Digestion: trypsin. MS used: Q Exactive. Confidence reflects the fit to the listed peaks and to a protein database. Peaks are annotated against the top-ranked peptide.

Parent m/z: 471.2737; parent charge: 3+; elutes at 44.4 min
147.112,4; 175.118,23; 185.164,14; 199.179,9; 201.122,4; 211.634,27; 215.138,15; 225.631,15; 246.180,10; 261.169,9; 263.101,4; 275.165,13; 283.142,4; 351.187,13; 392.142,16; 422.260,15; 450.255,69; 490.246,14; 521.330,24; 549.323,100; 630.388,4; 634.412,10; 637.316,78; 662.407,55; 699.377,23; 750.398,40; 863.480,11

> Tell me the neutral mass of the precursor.
1410.799 Da, the result of (m/z minus 1.00728) times 3.

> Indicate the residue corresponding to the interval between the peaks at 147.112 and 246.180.
The step is 99.068; valine (V) has residue mass 99.068 and matches it.

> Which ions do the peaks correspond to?
m/z 147.112: y1 +K
m/z 246.180: y2 +V
m/z 490.246: y4 +DE
m/z 637.316: y5 +F
m/z 750.398: y6 +I
m/z 863.480: y7 +L
m/z 351.187: b3 +RHG
m/z 450.255: b4 +V
m/z 225.631: b4(2+)
m/z 549.323: b5 +V
m/z 275.165: b5(2+)
m/z 662.407: b6 +L
m/z 422.260: a4
m/z 521.330: a5
m/z 634.412: a6
m/z 263.101: internal-FD
m/z 392.142: internal-FDE

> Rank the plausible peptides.
RHGVVLIFDEVK 99%

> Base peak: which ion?
The peak at m/z 549.323 comes from b5, that is, the first 5 residues (RHGVV), charge 1+.

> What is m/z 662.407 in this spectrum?
mz=662.407; ion=b6; description=the first 6 residues (RHGVVL), charge 1+